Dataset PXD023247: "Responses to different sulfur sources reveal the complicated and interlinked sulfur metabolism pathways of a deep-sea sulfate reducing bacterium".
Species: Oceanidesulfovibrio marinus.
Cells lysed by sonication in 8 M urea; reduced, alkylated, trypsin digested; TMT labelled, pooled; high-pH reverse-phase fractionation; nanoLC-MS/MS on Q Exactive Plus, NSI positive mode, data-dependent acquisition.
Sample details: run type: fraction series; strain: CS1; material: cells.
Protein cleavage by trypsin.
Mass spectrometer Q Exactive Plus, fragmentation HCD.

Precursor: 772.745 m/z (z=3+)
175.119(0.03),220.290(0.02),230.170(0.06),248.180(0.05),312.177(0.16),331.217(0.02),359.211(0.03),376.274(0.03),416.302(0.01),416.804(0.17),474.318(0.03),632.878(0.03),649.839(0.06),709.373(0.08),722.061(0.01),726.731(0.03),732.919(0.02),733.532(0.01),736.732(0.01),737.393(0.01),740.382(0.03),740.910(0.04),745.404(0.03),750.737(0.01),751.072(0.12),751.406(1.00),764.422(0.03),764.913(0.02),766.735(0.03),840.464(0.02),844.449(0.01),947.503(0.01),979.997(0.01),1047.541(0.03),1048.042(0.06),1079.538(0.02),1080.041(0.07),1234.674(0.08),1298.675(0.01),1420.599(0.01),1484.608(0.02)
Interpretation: [+229.1629]-EMM[+15.9949]SQAESTEDVK[+229.1629]K[+229.1629]
Probability correct: 50%
Alternative assignments: [+229.1629]-EM[+15.9949]MSQAESTEDVK[+229.1629]K[+229.1629] (40%)
These differ only in where the modification sits.
Species: Oceanidesulfovibrio marinus
Precursor neutral mass: 2315.213 Da
Peak assignments, assuming the first:
- y1, 376.274
- y2, 733.532
- y3(2+), 416.804
- y4(2+), 474.318
- y7(2+), 632.878
- y9(2+), 732.919
- y11(2+), 840.464
- b1, 359.211
- b11, 1484.608
- b11-64, 1420.599
- a1, 331.217
- p-64(3+), 751.406
- p-18(3+), 766.735
- tag ion, 230.170